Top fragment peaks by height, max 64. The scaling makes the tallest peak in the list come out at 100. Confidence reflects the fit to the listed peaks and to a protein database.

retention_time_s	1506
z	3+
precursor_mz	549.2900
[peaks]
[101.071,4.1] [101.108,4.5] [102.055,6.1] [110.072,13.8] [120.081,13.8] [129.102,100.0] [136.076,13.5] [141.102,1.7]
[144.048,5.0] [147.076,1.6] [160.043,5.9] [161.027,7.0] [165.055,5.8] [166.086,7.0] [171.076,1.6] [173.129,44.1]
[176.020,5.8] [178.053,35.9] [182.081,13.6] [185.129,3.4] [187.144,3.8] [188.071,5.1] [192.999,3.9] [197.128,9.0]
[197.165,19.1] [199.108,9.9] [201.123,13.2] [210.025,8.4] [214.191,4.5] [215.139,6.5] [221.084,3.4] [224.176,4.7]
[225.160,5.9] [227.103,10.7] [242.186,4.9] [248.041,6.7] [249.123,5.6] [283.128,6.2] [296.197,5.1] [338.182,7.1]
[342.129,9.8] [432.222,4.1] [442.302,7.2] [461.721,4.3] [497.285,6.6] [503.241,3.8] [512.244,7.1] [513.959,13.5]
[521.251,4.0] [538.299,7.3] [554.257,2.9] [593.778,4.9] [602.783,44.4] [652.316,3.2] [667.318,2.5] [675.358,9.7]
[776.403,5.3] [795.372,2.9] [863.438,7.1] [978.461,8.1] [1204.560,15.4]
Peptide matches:
* KITVPEDSTHRVTY: secure
Mods: none
Calculated monoisotopic mass: 1644.8471 Da
Precursor mass error: +0.6 ppm
Explained intensity: 35%
Observed mass: 1644.848 Da
Residues whose order the peaks leave open: K1-I2, R11-V12
Fragment assignments:
* 101.108 = a1
* 102.055 = immonium E
* 110.072 = immonium H
* 136.076 = immonium Y
* 182.081 = y1
* 214.191 = a2
* 224.176 = b2-H2O
* 225.160 = b2-NH3
* 242.186 = b2
* 283.128 = y2
* 338.182 = y5^2
* 342.129 = internal PED
* 432.222 = y7^2
* 442.302 = b4
* 538.299 = y4
* 554.257 = y9^2
* 593.778 = y10-H2O^2
* 602.783 = y10^2
* 652.316 = y11^2
* 675.358 = y5
* 776.403 = y6
* 863.438 = y7
* 978.461 = y8
* 1204.560 = y10

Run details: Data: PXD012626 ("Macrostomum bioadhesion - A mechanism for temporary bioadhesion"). Sampled organism(s): Macrostomum lignano. Experimental condition: strain: DV1; material: adhesive footprints. The peptides come from proteins digested with chymotrypsin. Measured on Q Exactive (HCD).